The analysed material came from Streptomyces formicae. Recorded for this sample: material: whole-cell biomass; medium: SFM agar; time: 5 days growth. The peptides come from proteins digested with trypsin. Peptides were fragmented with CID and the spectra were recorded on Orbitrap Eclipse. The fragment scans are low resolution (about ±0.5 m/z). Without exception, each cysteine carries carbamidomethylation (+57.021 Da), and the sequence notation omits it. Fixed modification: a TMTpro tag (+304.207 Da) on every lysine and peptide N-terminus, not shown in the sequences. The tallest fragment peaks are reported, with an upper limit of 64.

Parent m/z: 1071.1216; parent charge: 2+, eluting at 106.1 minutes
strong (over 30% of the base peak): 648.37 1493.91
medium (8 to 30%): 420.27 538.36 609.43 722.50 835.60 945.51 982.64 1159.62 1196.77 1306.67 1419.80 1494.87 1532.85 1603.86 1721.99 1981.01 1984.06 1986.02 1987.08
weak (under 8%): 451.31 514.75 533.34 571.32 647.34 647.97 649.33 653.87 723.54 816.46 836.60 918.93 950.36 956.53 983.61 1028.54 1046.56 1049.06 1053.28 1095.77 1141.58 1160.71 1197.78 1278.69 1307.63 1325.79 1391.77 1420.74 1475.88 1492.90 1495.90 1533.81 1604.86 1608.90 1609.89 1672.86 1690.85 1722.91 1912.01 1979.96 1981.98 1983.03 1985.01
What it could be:
1) DLDPAETLFIIASK | confident, 99%
Modified residues: only the fixed ones | Calculated monoisotopic mass: 2140.2277 Da | Precursor error: +0.5 ppm | Cleavages seen: 12 of 13 | Protein: Glucose-6-phosphate isomerase (pgi, A0A291Q622) | Location: 198-211 | Taxon: Streptomyces formicae | Precursor neutral mass: 2140.229 Da
Ion assignments:
1493.91  y11
648.37  b3
1419.80  b10
1532.85  b11
1494.87  y11 isotope
722.50  y4
609.43  y3
1306.67  b9
982.64  y6
1603.86  b12
1159.62  b8
1196.77  y8
538.36  y2
835.60  y5
945.51  b6
1721.99  y13
420.27  b1
1608.90  y12
1046.56  b7
451.31  y1
1420.74  b10 isotope
1533.81  b11 isotope
1095.77  y7
1307.63  b9 isotope
1141.58  b8-H2O
1475.88  y11-H2O
649.33  b3 isotope
1325.79  y9
816.46  b5
533.34  b2
1690.85  b13
1722.91  y13 isotope
1604.86  b12 isotope
1028.54  b7-H2O
1609.89  y12 isotope
983.61  y6 isotope
723.54  y4 isotope
836.60  y5 isotope
1160.71  b8 isotope
1672.86  b13-H2O
1197.78  y8 isotope